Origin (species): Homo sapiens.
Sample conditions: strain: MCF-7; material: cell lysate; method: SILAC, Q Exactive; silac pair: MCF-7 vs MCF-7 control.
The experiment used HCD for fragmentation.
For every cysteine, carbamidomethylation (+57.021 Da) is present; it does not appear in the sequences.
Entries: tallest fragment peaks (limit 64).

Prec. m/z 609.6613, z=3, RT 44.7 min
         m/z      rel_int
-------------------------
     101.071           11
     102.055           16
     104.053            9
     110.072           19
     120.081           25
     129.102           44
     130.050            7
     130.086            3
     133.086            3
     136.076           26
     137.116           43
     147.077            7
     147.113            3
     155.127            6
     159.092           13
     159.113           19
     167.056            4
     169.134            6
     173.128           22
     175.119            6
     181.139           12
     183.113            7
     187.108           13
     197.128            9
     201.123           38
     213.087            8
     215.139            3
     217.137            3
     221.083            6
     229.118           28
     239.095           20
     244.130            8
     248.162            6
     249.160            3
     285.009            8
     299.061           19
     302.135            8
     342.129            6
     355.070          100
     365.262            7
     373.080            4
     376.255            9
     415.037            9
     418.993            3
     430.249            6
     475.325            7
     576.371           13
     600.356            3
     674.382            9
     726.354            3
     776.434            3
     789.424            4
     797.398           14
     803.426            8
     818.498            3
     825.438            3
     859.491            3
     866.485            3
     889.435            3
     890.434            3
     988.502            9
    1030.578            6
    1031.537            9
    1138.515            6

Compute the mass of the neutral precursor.
It is 1825.962 Da, since (m/z − 1.00728) × 3 gives that value.

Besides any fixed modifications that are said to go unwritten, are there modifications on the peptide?
No, none to report.

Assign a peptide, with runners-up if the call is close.
1) LDVNHFAPDELTVKTK | 0.99

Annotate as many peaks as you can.
102.055 = imm. E; 110.072 = imm. H; 120.081 = imm. F; 129.102 = y1-H2O; 130.086 = y1-NH3; 147.113 = y1; 201.123 = a2; 229.118 = b2; 248.162 = y2; 342.129 = int(PDE); 376.255 = y3; 475.325 = y4; 576.371 = y5; 726.354 = b6; 797.398 = b7; 818.498 = y7; 1030.578 = y9; 1138.515 = b10

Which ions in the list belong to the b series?
b2, b6, b7 and b10.